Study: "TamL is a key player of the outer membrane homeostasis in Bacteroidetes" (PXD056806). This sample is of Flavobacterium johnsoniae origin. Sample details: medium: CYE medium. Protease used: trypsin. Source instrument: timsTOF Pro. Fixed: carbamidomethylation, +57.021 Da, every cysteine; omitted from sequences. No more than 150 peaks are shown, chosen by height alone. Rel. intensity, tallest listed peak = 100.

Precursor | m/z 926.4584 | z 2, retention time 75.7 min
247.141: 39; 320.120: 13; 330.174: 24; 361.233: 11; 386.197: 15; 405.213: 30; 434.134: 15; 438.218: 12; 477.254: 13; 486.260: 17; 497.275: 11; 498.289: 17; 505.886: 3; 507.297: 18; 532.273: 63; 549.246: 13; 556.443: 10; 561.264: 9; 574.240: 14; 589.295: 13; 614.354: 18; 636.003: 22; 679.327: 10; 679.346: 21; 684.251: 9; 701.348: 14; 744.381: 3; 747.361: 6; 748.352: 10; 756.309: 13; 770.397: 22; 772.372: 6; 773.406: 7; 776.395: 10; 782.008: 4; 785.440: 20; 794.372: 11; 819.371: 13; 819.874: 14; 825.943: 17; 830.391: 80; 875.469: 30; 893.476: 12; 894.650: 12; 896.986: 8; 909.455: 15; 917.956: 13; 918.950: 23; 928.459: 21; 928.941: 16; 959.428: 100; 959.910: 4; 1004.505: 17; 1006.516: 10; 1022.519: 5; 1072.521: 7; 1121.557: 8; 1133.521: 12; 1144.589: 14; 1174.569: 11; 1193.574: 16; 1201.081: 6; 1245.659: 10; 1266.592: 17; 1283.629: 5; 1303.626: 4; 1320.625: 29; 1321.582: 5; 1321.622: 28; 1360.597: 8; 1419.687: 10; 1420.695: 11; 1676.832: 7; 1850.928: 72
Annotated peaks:
m/z 320.120: b3
m/z 532.273: b5
m/z 679.346: b6
m/z 701.348: y13-H2O^2+
m/z 830.391: y8
m/z 875.469: b8-H2O
m/z 893.476: b8
m/z 917.956: p-NH3^2+
m/z 959.428: y9
m/z 1004.505: b9-H2O
m/z 1022.519: b9
m/z 1072.521: y10
m/z 1303.626: y12-NH3
m/z 1320.625: y12
m/z 1321.622: y12 13C
m/z 1419.687: y13
m/z 1420.695: y13 13C
Proposed peptides:
1. FGDIVFTIEPADEVDGK (90%)
Elemental formula: C84H126N18O29 | Intensity explained: 36% | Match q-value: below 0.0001 | Protein's organism: Flavobacterium johnsoniae | Residues the ladder does not order: F1-D3, P10-K17